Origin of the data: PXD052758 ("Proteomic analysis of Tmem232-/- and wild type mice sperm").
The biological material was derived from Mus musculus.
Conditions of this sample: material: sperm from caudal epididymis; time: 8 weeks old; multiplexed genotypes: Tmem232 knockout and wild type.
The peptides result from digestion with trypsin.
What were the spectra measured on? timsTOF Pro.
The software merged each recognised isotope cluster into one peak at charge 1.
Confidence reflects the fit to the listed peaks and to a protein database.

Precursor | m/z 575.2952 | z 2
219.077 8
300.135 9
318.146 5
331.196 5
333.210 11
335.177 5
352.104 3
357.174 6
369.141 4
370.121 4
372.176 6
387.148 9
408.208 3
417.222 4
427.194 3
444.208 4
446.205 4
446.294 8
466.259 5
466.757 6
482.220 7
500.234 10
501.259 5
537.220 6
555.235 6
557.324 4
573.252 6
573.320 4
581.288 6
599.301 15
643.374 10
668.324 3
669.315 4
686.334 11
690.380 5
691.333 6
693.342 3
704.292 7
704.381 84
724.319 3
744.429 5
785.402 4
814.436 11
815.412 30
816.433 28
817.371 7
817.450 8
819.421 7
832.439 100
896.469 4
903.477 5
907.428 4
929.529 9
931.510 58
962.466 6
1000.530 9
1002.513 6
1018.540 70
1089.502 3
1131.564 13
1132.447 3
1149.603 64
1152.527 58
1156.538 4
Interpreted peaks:
* 219.08 = b2
* 300.14 = b3-H2O
* 318.15 = b3
* 333.21 = y3
* 357.17 = internal VQE
* 369.14 = internal QEE-H2O
* 372.18 = internal EEI
* 387.15 = internal QEE
* 408.21 = y7-NH3^2
* 444.21 = internal SVQE
* 446.21 = b4
* 446.29 = y4
* 466.26 = y8^2
* 500.23 = internal QEEI
* 501.26 = y9-NH3^2
* 557.32 = y5-H2O
* 704.29 = b6
* 704.38 = y6
* 814.44 = y7-H2O
* 815.41 = y7-NH3
* 817.37 = b7
* 832.44 = y7
* 931.51 = y8
* 1000.53 = y9-H2O
* 1018.54 = y9
Best hit: MSVQEEIVSK - almost certain, 99%
Theoretical neutral mass: 1148.5747 Da
Share of listed intensity explained: 57%
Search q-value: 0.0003
Protein match: Cysteine-rich secretory protein 1 (Crisp1, Q03401)
Position in protein: 36-45
Organism: Mus musculus
Measured neutral mass: 1148.576 Da